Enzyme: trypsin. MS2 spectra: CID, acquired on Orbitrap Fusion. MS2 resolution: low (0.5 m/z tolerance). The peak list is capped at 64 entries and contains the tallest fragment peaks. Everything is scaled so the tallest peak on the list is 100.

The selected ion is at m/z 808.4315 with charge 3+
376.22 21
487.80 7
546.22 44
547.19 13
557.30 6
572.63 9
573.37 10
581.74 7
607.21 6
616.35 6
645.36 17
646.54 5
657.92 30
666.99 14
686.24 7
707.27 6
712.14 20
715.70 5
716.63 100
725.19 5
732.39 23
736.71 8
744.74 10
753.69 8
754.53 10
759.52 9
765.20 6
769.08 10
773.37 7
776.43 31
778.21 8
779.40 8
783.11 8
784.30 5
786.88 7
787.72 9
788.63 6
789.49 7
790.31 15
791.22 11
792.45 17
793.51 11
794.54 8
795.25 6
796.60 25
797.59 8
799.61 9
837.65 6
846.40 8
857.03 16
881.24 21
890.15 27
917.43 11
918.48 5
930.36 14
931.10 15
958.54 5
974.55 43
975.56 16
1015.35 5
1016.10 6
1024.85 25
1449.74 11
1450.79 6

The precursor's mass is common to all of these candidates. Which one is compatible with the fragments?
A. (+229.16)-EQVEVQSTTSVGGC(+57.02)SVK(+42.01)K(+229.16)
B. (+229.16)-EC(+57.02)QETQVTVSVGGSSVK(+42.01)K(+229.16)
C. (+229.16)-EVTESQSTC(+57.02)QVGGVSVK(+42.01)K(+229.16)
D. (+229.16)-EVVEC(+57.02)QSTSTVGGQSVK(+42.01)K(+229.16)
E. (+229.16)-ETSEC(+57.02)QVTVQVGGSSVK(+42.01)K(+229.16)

Option: D; peptide: (+229.16)-EVVEC(+57.02)QSTSTVGGQSVK(+42.01)K(+229.16).

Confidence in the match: 0.99
Peak assignments: 376.22 [y1 +K(+229.16)], 546.22 [y2 +K(+42.01)], 645.36 [y3 +V], 732.39 [y4 +S], 917.43 [y6 +GQ], 974.55 [y7 +G], 789.49 [y13²⁺], 557.30 [b3 +(+229.16)-EVV], 686.24 [b4 +E], 846.40 [b5 +C(+57.02)], 753.69 [b12²⁺], 890.15 [b15²⁺ +GQS], 616.35 [b9-H2O²⁺], 666.99 [b10-H2O²⁺], 744.74 [b12-H2O²⁺], 773.37 [b13-H2O²⁺], 930.36 [b16-H2O²⁺], 716.63 [b11-H2O²⁺ or y12-H2O²⁺], 1449.74 [y12 or b11], 547.19 [y2 isotope], 646.54 [y3 isotope], 918.48 [y6 isotope], 975.56 [y7 isotope]